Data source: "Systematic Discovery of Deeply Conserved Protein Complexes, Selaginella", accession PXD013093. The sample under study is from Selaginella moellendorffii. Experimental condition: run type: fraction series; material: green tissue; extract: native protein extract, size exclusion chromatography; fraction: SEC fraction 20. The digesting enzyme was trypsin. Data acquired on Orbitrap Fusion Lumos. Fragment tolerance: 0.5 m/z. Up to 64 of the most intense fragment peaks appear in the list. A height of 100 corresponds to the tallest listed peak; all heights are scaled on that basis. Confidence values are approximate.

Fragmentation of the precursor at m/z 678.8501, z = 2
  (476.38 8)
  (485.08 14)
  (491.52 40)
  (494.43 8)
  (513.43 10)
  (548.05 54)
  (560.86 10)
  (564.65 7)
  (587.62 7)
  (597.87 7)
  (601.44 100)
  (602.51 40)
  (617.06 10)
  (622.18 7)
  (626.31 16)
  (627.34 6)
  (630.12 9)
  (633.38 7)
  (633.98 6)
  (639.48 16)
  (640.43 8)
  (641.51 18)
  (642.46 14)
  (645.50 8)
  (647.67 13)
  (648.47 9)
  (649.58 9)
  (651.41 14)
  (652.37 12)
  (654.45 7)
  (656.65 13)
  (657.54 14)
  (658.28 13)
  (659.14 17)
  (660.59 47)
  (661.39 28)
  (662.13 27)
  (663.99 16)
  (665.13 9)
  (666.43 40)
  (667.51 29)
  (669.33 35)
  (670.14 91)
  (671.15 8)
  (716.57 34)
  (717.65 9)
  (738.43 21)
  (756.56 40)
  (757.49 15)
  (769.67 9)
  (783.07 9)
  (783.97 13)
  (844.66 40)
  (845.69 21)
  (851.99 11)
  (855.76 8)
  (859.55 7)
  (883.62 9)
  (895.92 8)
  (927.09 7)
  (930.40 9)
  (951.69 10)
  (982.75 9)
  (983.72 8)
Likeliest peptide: FDLHKDPELSR
Match probability: 98%
Next best: n/a
PTMs: none
Molecular formula: C60H93N17O19
Theoretical neutral mass: 1355.6834 Da
Mass error: +1.7 ppm
Matched intensity: 43%
Bonds covered: 5 of 10
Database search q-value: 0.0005
Source protein: carotenoid 9,10-dioxygenase (CCD1A-1, D8QUS2)
Location: 442-452
Measured neutral mass: 1355.686 Da
Residues the ladder does not order: F1-D2, P7-R11
Assigned peaks:
  (476.38 8) "?"
  (485.08 14) "?"
  (491.52 40) "y8++"
  (494.43 8) "?"
  (513.43 10) "b4"
  (548.05 54) "y9++"
  (560.86 10) "?"
  (564.65 7) "?"
  (587.62 7) "?"
  (597.87 7) "?"
  (601.44 100) "y5"
  (602.51 40) "y5 isotope"
  (617.06 10) "?"
  (622.18 7) "?"
  (626.31 16) "?"
  (627.34 6) "?"
  (630.12 9) "?"
  (633.38 7) "?"
  (633.98 6) "?"
  (639.48 16) "?"
  (640.43 8) "?"
  (641.51 18) "b5"
  (642.46 14) "?"
  (645.50 8) "?"
  (647.67 13) "?"
  (648.47 9) "?"
  (649.58 9) "?"
  (651.41 14) "?"
  (652.37 12) "?"
  (654.45 7) "?"
  (656.65 13) "?"
  (657.54 14) "?"
  (658.28 13) "?"
  (659.14 17) "?"
  (660.59 47) "?"
  (661.39 28) "?"
  (662.13 27) "?"
  (663.99 16) "?"
  (665.13 9) "?"
  (666.43 40) "?"
  (667.51 29) "?"
  (669.33 35) "?"
  (670.14 91) "parent-H2O++"
  (671.15 8) "?"
  (716.57 34) "y6"
  (717.65 9) "y6 isotope"
  (738.43 21) "?"
  (756.56 40) "b6"
  (757.49 15) "b6 isotope"
  (769.67 9) "?"
  (783.07 9) "?"
  (783.97 13) "?"
  (844.66 40) "y7"
  (845.69 21) "y7 isotope"
  (851.99 11) "?"
  (855.76 8) "?"
  (859.55 7) "?"
  (883.62 9) "?"
  (895.92 8) "?"
  (927.09 7) "?"
  (930.40 9) "?"
  (951.69 10) "?"
  (982.75 9) "?"
  (983.72 8) "?"